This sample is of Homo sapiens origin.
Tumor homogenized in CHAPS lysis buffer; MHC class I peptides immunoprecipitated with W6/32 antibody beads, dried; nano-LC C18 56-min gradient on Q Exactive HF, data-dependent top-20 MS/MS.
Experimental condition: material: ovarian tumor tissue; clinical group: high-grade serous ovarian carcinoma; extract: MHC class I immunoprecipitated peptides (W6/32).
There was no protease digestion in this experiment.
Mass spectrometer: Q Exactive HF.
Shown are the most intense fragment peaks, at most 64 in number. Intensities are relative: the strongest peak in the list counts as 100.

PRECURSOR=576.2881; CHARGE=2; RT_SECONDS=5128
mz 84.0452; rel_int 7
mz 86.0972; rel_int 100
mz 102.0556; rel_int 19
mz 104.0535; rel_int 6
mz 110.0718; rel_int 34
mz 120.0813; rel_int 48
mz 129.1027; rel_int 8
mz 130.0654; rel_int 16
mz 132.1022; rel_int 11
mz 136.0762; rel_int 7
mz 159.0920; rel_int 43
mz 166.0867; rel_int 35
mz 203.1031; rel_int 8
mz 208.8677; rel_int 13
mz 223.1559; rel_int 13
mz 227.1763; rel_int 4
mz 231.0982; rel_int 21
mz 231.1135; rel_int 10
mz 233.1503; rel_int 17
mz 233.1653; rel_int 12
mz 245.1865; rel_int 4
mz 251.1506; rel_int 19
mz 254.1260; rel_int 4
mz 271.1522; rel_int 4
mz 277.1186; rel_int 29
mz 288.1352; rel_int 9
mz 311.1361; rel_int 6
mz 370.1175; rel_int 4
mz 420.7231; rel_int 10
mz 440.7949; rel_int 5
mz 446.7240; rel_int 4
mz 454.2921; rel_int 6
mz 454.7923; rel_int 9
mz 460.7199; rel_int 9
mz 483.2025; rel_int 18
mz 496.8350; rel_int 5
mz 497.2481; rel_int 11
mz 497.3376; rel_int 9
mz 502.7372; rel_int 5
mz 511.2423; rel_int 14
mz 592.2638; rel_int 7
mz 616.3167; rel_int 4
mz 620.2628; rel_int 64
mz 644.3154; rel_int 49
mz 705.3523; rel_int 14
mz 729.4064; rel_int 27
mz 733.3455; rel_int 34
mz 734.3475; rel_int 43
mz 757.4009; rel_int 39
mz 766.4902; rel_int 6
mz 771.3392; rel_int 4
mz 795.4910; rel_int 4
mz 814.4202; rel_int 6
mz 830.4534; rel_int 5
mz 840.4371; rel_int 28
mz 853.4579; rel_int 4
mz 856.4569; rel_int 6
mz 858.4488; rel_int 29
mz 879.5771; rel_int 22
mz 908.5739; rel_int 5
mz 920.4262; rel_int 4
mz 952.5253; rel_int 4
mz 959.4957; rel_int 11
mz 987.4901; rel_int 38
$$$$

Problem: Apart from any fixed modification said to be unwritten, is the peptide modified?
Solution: No reportable modification.

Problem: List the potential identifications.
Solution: HLCEHIWTL
ID confidence: very likely, 95%

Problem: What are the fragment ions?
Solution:
m/z 86.0972: immonium L/I
m/z 620.2628: b(5)
m/z 159.0920: immonium W
m/z 110.0718: immonium H
m/z 733.3455: b(6)
m/z 102.0556: immonium E
m/z 251.1506: b(2)
m/z 483.2025: b(4)
m/z 233.1503: y(2)
m/z 705.3523: a(6)
m/z 223.1559: a(2)
m/z 132.1022: y(1)
m/z 84.0452: immonium E-H2O
m/z 592.2638: a(5)
m/z 370.1175: int. CEH

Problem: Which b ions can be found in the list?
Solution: b2, b4, b5 and b6.

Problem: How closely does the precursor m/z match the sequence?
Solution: Theory gives m/z 576.2870; the error is then +2.0 ppm.

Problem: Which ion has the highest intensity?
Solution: The peak at m/z 86.0972 comes from immonium L/I, that is, the immonium ion of leucine or isoleucine.